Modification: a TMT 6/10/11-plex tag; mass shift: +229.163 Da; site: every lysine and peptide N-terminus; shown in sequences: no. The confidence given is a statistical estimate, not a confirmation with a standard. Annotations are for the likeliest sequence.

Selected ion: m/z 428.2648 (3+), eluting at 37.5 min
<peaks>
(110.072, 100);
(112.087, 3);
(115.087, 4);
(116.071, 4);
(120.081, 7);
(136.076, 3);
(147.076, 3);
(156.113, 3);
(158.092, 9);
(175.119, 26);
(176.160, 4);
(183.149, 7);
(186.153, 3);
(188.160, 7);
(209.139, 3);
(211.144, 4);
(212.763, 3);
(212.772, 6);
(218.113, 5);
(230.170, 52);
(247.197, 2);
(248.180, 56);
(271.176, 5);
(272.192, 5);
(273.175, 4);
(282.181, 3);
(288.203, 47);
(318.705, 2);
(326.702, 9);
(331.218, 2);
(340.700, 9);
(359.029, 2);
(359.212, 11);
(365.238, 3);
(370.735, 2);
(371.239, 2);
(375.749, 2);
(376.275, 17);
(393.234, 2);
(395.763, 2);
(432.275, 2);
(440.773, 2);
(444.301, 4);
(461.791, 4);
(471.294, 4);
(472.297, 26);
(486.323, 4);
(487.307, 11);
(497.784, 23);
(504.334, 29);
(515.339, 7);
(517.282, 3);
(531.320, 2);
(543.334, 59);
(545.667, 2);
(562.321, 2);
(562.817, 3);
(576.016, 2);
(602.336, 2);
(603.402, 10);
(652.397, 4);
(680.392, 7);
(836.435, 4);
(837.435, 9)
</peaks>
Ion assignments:
imm H 110.07
b3 543.33
tag ion 230.17
y2 504.33
b2 472.30
y1 376.28
b1 359.21
y2-NH3 487.31
y3 603.40
b4^2 340.70
b4 680.39
a3 515.34
a4 652.40
y2-H2O 486.32
a2 444.30
y4^2 370.74
a1 331.22
Call: ELAHVQK
Confidence in the match: 99%
PTMs: only the fixed ones | Molecular formula: C52[13C]8H101N13[15N]2O15 | Theoretical neutral mass: 1281.7811 Da | Precursor mass error: -6.6 ppm | Cleavages seen: 6 of 6 | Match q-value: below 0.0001 | Neutral mass: 1281.773 Da | Order taken from the database: none

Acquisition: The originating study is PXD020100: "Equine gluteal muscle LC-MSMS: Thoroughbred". Origin (species): Equus caballus. Sample conditions: strain: Thoroughbred; material: gluteus medius muscle; mixed groups: 5 RER-susceptible and 5 control horses in one TMT11 multiplex. The digest was prepared with trypsin. Mass spectrometer: Q Exactive HF.